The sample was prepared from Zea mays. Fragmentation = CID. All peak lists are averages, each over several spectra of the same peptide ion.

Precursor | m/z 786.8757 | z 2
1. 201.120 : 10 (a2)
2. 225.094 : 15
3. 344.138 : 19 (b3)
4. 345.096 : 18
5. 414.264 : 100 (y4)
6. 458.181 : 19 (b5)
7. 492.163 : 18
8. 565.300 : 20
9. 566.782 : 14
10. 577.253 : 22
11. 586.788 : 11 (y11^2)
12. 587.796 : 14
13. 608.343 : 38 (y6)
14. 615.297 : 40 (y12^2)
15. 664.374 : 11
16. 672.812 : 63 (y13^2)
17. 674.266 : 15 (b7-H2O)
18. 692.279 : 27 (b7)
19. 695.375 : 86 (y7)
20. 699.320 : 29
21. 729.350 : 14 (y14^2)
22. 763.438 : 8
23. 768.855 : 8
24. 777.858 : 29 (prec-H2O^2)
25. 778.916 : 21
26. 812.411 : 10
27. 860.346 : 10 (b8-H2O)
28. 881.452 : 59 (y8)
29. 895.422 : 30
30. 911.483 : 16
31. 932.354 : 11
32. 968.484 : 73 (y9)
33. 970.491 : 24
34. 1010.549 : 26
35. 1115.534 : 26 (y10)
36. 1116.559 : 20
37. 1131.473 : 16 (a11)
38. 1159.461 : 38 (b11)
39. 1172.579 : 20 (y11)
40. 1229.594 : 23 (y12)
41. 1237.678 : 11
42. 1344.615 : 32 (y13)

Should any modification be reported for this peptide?
The answer is no.

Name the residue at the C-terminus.
It is lysine (K).

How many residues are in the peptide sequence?
Residues: 15.

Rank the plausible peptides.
{"DIDGGFSWSGHPIGK": 0.99}